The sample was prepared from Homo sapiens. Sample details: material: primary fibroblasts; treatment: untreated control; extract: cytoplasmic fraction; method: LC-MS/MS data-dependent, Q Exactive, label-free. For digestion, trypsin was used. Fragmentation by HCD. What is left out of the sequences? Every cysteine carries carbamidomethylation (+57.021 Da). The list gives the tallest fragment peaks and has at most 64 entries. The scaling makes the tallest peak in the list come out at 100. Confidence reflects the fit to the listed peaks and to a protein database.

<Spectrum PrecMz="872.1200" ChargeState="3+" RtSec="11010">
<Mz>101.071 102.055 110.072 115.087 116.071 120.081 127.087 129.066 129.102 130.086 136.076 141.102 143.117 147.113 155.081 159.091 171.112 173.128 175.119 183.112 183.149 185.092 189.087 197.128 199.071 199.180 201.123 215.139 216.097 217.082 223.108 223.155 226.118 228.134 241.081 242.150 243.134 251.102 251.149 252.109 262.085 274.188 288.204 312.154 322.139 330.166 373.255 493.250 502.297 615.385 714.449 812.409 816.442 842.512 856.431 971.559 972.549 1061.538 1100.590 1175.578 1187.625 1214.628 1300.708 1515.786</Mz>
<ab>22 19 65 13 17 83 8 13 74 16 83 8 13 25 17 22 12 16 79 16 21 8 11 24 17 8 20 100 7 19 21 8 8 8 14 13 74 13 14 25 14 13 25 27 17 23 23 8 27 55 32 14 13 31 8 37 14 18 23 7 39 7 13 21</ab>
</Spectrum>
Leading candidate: IESYAAVNHISQLSEEQVLEVVR at M+1
Certainty: tentative, 50%
Alternatives: IESYAAVN[Deamidated]HISQLSEEQVLEVVR (speculative, 30%); none of these (speculative, 20%)
Annotation (first sequence): {"a2": 215.14, "Imm-Y": 136.08, "y1": 175.12, "b2": 243.13, "Imm-H": 110.07, "y5": 615.39, "y10": 1187.63, "y8": 971.56, "y6": 714.45, "y7": 842.51, "b3-H2O": 312.15, "y4": 502.30, "internal-NH": 252.11, "y3": 373.26, "b3": 330.17, "y9": 1100.59, "Imm-Q": 101.07, "internal-SY-CO": 223.11, "y13": 1515.79, "internal-IS": 201.12, "internal-ES": 217.08, "Imm-E": 102.06, "internal-ES-H2O": 199.07, "internal-SYA": 322.14, "internal-IS-CO": 173.13, "internal-IS-H2O": 183.11, "internal-HI": 251.15, "internal-QL": 242.15, "internal-SY": 251.10, "y2": 274.19, "y11": 1300.71, "internal-AV-CO": 143.12, "internal-AV": 171.11, "internal-ES-CO": 189.09, "internal-HI-CO": 223.16, "internal-QV": 228.13, "internal-SQ": 216.10}